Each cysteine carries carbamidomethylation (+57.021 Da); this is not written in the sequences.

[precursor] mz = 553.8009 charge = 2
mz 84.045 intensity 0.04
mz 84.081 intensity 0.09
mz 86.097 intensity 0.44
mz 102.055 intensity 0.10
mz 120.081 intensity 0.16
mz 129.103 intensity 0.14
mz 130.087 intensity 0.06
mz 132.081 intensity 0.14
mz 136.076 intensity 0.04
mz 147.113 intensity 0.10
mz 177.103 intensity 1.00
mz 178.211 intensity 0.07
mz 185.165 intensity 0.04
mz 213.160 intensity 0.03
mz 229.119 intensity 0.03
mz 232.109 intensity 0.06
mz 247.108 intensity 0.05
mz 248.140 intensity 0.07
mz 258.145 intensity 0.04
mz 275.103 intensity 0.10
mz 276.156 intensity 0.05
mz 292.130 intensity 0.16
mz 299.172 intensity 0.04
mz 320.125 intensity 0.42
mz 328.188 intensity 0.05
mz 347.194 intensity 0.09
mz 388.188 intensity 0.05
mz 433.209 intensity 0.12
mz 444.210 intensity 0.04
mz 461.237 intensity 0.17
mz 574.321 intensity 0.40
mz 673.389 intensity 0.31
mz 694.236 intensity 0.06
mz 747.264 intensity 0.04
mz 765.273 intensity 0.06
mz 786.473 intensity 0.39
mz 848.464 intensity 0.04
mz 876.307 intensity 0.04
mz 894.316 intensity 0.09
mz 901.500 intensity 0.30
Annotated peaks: 276.156 is y2+, 901.500 is y8+, 320.125 is b2+, 433.209 is b3+, 102.055 is y1-H2O+, 292.130 is a2+, 86.097 is immonium L/I, 136.076 is immonium Y
Candidate peptides:
* (+42.01)-YNLGLDLRT [90%]
Chemical formula: C49H79N13O16 | Calculated mass: 1105.5768 Da | Intensity explained: 28% | Bond coverage: 4 of 8

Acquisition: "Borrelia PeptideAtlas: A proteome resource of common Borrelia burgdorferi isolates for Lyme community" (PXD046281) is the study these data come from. The specimen is from Borreliella burgdorferi.